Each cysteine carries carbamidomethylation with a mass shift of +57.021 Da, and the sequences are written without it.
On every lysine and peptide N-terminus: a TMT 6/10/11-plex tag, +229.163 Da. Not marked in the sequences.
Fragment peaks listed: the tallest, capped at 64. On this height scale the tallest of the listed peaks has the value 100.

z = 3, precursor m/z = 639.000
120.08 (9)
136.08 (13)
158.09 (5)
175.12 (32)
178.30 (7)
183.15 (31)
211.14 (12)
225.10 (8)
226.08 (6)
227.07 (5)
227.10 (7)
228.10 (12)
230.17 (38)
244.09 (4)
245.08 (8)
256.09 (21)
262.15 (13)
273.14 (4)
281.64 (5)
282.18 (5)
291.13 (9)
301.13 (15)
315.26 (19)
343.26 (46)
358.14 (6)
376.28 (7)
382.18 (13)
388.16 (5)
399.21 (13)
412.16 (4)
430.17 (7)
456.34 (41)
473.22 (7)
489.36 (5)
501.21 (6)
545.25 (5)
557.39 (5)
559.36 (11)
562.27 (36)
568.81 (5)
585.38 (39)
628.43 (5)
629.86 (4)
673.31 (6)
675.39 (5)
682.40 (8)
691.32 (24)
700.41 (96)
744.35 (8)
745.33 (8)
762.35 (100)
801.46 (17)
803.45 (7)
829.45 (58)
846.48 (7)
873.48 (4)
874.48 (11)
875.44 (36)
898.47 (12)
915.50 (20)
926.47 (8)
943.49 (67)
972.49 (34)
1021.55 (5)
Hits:
1. ILEDENPLAEYHSR | confident
Explained intensity: 85%
Cleavages seen: 13 of 13
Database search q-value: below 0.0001
Source protein: Activating signal cointegrator 1 (Trip4, Q9QXN3)
Species: Mus musculus
Neutral mass: 1913.978 Da
Residues whose order the peaks leave open: none
Annotation: 136.08 is imm. Y; 158.09 is y1-NH3; 175.12 is y1; 183.15 is PL-CO internal; 211.14 is PL internal; 225.10 is HS internal; 226.08 is EN-H2O internal; 227.07 is ED-H2O internal; 230.17 is tag ion; 244.09 is EN internal; 245.08 is ED internal; 262.15 is y2; 273.14 is YH-CO internal; 281.64 is y4++; 282.18 is PLA internal; 301.13 is YH internal; 315.26 is a1; 343.26 is b1; 382.18 is y3-NH3; 388.16 is YHS internal; 399.21 is y3; 412.16 is EYH-H2O internal; 430.17 is EYH internal; 456.34 is b2; 501.21 is AEYH internal; 545.25 is y4-NH3; 557.39 is a3; 562.27 is y4; 585.38 is b3; 673.31 is y5-H2O; 682.40 is b4-H2O; 691.32 is y5; 700.41 is b4; 744.35 is y6-H2O; 745.33 is y6-NH3; 762.35 is y6; 801.46 is a5; 829.45 is b5; 875.44 is y7; 915.50 is a6; 926.47 is b6-NH3; 943.49 is b6; 972.49 is y8

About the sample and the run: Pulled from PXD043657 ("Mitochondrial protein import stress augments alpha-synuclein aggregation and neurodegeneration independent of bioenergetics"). Sample from Mus musculus. Recorded for this sample: material: spinal cord, Triton X-100 insoluble fraction; extract: 0.5% Triton X-100 insoluble fraction. The peptides come from proteins digested with trypsin. Source instrument: Orbitrap Fusion Lumos.